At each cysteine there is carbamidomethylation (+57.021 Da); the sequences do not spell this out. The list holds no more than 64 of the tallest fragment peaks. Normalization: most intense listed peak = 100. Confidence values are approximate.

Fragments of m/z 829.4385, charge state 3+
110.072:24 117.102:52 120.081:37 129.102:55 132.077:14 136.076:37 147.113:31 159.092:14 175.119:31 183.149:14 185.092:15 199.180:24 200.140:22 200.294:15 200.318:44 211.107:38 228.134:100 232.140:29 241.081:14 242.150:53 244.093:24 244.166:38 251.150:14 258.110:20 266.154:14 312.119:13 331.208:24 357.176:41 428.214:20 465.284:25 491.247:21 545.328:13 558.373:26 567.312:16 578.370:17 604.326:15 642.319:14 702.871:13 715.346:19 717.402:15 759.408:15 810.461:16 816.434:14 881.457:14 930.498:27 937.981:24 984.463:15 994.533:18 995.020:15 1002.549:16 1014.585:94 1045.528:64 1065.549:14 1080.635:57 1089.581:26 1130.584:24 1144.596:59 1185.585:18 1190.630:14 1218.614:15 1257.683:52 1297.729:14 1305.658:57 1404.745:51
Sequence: VQEAALNENLFLVDEQDKVVGR, near certain
Chemical formula: C108H176N30O37; Calculated monoisotopic mass: 2485.2813 Da; Precursor error: +5.0 ppm; From protein: isopentenyl-diphosphate Delta-isomerase (GEV33_006984, A0A8J6HK40); Location: 39-60; Organism: Tenebrio molitor; Neutral mass: 2485.294 Da; Residues the ladder does not order: V1-Q2, N7-E8, E15-D17, K18-V19
Assignments:
110.072 24 none
117.102 52 none
120.081 37 imm F
129.102 55 none
132.077 14 none
136.076 37 none
147.113 31 none
159.092 14 none
175.119 31 y1
183.149 14 none
185.092 15 none
199.180 24 none
200.140 22 a2
200.294 15 none
200.318 44 none
211.107 38 b2-NH3
228.134 100 b2
232.140 29 y2
241.081 14 none
242.150 53 none
244.093 24 int NE
244.166 38 none
251.150 14 none
258.110 20 int QE
266.154 14 none
312.119 13 none
331.208 24 y3
357.176 41 b3
428.214 20 b4
465.284 25 none
491.247 21 none
545.328 13 none
558.373 26 y5
567.312 16 none
578.370 17 none
604.326 15 none
642.319 14 none
702.871 13 y12++
715.346 19 none
717.402 15 none
759.408 15 y13++
810.461 16 none
816.434 14 y14++
881.457 14 none
930.498 27 y8
937.981 24 y16++
984.463 15 none
994.533 18 y17++
995.020 15 none
1002.549 16 none
1014.585 94 none
1045.528 64 y9
1065.549 14 y19++
1080.635 57 none
1089.581 26 none
1130.584 24 none
1144.596 59 y10
1185.585 18 y21-NH3++
1190.630 14 none
1218.614 15 none
1257.683 52 y11
1297.729 14 none
1305.658 57 none
1404.745 51 y12

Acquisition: The sample was sourced from Tenebrio molitor. Sample conditions: material: ovary; time: 1 days post-eclosion. Protein digestion was performed with trypsin. The measurements used Q Exactive HF as the mass spectrometer and HCD for fragmentation.